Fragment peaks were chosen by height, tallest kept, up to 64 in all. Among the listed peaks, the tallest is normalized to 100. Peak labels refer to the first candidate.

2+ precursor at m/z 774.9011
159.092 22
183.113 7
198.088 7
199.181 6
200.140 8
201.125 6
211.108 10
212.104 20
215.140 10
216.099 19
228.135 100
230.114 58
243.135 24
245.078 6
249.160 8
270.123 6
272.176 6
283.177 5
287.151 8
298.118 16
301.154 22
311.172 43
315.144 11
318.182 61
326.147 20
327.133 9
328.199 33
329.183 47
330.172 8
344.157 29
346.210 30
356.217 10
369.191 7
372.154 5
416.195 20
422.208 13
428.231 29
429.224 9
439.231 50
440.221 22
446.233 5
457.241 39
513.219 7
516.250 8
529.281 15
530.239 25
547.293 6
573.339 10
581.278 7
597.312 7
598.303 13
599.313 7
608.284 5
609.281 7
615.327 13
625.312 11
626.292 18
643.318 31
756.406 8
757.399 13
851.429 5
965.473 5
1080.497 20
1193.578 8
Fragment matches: 573.339 -> y5, 851.429 -> y7, 965.473 -> y8, 1080.497 -> y9, 1193.578 -> y10, 243.135 -> b2, 356.217 -> b3, 215.140 -> a2
Top candidate: LELIDNYDTPLSR
Chance of being right: 0.90
Share of listed intensity explained: 8%
Backbone bonds with an ion: 6 of 12
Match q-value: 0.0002

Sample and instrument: Conditions of this sample: organism: Plasmodium falciparum; strain: NF54; extract: streptavidin pull-down of biotinylated proteins; method: nanoLC-MS/MS Orbitrap Exploris 480 DDA positive mode. Proteins were cut into peptides with trypsin. Fragmented by HCD.